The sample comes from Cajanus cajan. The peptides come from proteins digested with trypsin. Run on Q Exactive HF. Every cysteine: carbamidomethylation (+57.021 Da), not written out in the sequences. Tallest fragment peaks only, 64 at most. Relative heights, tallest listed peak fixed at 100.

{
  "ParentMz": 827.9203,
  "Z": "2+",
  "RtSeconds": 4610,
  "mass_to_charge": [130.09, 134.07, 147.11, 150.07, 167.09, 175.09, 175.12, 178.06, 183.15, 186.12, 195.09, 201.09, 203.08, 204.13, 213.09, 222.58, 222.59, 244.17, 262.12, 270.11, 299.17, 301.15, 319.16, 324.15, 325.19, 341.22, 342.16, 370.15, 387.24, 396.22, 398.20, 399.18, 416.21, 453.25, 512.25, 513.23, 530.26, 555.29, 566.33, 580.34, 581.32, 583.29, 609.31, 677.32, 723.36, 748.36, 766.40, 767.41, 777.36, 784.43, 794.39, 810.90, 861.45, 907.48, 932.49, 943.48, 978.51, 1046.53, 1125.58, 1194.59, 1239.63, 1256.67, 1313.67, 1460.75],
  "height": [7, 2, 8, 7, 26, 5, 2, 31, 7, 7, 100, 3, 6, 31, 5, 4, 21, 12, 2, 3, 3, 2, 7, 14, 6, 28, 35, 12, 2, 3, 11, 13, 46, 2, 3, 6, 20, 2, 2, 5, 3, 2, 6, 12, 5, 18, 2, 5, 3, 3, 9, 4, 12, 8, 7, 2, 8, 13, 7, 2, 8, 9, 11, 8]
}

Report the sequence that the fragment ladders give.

In neutral form, the 2+ precursor at m/z 827.9203 has a mass of 1653.826 Da.

With water plus a proton (19.018) as the starting point, the y ladder from the C-terminus reads:
y1 147.11: +128.09 = K
y2 204.13: +57.02 = G
y3 319.16: +115.03 = D
y4 416.21: +97.05 = P
y5 530.26: +114.05 = N
y6 677.32: +147.06 = F
y7 748.36: +71.04 = A
y8 861.45: +113.09 = L/I
y9 932.49: +71.04 = A
y10 1046.53: +114.04 = N
y12 1256.67: +210.14 = a gap that may be L/I + P (this step gives no order)
y13 1313.67: +57.00 = G
y14 1460.75: +147.08 = F
From: last y ion; to: whole peptide (MH+); difference: 194.08 = a gap that may be G + H (this step gives no order)

b series, read from the N-terminus, beginning at a proton (1.007):
b2 195.09: +194.08 = a gap that may be G + H (this step gives no order)
b3 342.16: +147.07 = F
b4 399.18: +57.02 = G
b6 609.31: +210.13 = a gap that may be L/I + P (this step gives no order)
b7 723.36: +114.05 = N
b8 794.39: +71.03 = A
b9 907.48: +113.09 = L/I
b10 978.51: +71.03 = A
b11 1125.58: +147.07 = F
b12 1239.63: +114.05 = N

Sequence with mass gaps: [194.08 Da]FG[210.13 Da]NALAFNPDGK. Read L as L or I.

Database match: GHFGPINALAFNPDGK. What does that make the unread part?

GH weighs 194.080, for the gap of 194.08.
PI weighs 210.137, for the gap of 210.13.
Whole peptide: calculated 1653.826 Da, measured 1653.826.

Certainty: almost certain
Matched peaks: 195.09 is b2, 416.21 is y4, 342.16 is b3, 204.13 is y2, 167.09 is a2, 530.26 is y5, 748.36 is y7, 324.15 is b3-H2O, 399.18 is b4, 1046.53 is y10, 861.45 is y8, 677.32 is y6, 398.20 is y4-H2O, 1313.67 is y13, 1256.67 is y12, 794.39 is b8, 1239.63 is b12, 907.48 is b9, 147.11 is y1, 978.51 is b10, 1460.75 is y14, 1125.58 is b11, 932.49 is y9, 319.16 is y3, 130.09 is y1-NH3, 186.12 is y2-H2O, 513.23 is y5-NH3, 325.19 is internal PIN, 609.31 is b6, 213.09 is internal PD, 723.36 is b7, 580.34 is internal PINALA, 512.25 is y5-H2O, 299.17 is internal INA, 396.22 is internal PINA, 270.11 is internal PDG, 581.32 is a6, 777.36 is b8-NH3, 262.12 is internal FN, 766.40 is a8, 301.15 is y3-H2O